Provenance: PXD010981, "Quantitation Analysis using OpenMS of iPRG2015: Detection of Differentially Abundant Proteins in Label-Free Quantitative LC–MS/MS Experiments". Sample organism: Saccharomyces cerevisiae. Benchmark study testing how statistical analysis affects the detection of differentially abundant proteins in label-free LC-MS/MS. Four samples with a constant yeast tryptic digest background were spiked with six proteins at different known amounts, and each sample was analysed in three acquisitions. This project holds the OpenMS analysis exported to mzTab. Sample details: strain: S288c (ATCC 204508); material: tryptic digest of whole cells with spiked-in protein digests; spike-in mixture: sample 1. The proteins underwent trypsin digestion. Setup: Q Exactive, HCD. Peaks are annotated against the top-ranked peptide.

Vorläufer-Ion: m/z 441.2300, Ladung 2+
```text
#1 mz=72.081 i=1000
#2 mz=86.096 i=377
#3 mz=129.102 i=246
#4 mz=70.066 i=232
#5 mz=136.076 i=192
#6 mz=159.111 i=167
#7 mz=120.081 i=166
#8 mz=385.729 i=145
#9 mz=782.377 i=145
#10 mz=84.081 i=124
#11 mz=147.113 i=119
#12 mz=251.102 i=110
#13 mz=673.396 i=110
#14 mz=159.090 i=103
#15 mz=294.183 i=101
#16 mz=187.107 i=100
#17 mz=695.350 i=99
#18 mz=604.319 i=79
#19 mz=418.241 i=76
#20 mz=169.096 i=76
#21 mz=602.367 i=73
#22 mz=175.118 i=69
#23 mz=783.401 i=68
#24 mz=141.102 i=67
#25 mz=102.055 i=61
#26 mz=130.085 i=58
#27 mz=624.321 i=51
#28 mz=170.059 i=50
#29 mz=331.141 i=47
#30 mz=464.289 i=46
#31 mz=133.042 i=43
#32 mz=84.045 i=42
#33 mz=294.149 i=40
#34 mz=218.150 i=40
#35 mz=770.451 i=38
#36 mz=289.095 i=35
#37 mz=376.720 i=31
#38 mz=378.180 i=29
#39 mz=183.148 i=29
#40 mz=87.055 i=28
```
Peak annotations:
72.08: V immonium
86.10: L/I immonium
129.10: y1-18
159.11: a2
120.08: F immonium
782.38: y7
84.08: K-17 immonium
147.11: y1
294.18: y2
187.11: b2
695.35: y6
169.10: b2-18
130.09: y1-17
624.32: y5
331.14: internal-C[Carbamidomethyl]GL
464.29: y4
133.04: C(cam) immonium
289.10: internal-AC[Carbamidomethyl]G
Potential peptides:
1) VSAC[Carbamidomethyl]GLFK [99%]
Modified residues: carbamidomethylation on C4 | Molecular formula: C39H64N10O11S | Theoretical neutral mass: 880.4477 Da | Mass error: -2.5 ppm | Share of listed intensity explained: 64% | Order taken from the database: G5-L6